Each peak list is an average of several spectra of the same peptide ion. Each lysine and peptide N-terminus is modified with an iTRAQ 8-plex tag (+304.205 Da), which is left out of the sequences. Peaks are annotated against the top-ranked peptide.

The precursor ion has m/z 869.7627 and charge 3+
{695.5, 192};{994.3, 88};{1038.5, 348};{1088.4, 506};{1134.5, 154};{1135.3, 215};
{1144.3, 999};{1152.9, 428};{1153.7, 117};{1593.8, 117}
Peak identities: y21++ 1088.4
Call: QEEGEGRPLQATQADASMGATR (0.60)

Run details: This sample is of Arabidopsis thaliana origin. Fragmentation: CID. Fragments were measured at unit resolution, so match them within 0.5 m/z.